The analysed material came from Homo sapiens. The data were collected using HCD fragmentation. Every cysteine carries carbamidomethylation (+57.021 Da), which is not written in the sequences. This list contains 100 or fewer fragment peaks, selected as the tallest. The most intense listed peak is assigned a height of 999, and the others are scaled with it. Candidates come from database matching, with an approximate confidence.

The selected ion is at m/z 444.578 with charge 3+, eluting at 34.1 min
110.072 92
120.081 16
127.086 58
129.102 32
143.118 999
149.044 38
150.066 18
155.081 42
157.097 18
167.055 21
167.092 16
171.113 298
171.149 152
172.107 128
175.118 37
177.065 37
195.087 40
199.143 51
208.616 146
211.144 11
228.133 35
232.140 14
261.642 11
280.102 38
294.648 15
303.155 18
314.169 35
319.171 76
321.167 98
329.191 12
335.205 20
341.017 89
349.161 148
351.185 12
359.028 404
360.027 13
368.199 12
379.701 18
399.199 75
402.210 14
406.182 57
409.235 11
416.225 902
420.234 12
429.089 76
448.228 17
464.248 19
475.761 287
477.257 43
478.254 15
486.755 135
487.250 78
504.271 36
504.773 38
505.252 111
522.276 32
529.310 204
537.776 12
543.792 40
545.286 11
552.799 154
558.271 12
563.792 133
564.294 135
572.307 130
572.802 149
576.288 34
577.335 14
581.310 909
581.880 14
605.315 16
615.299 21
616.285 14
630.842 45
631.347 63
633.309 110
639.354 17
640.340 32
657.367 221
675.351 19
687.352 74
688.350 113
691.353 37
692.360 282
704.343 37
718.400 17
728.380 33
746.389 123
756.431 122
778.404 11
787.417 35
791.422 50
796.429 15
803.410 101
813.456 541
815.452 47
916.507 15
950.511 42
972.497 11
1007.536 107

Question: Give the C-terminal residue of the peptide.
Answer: That is arginine (R).

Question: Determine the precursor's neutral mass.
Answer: Computed: 1330.712 Da. Method: (m/z − 1.00728) × 3.

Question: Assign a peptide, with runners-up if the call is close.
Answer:
#1 AVGPGHGVQLPSGR	very strong

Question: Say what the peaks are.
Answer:
  110.072 imm. H
  127.086 GP-CO internal
  129.102 VG-CO internal
  143.118 a2
  155.081 GP internal
  157.097 VG internal
  167.092 GH-CO internal
  171.113 b2
  175.118 y1
  195.087 GH internal
  208.616 y4^2
  211.144 LP internal
  228.133 b3
  232.140 y2
  319.171 y3
  329.191 y6^2
  349.161 GPGH internal
  399.199 y4-NH3
  402.210 b9^2
  416.225 y4
  448.228 PGHGV internal
  475.761 y9^2
  504.271 y10^2
  504.773 y10^2 isotope
  529.310 y5
  543.792 y11-H2O^2
  552.799 y11^2
  558.271 b7-H2O
  572.307 y12-H2O^2
  572.802 y12-NH3^2
  576.288 b7
  581.310 y12^2
  630.842 y13^2
  631.347 y13^2 isotope
  639.354 y6-H2O
  640.340 y6-NH3
  657.367 y6
  675.351 b8
  756.431 y7
  796.429 y8-NH3
  803.410 b9
  813.456 y8
  916.507 b10
  950.511 y9
  1007.536 y10

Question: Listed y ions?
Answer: y1, y2, y3, y4, y5, y6, y7, y8, y9, y10, y11, y12 and y13.

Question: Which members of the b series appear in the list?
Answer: b2, b3, b7, b8, b9 and b10.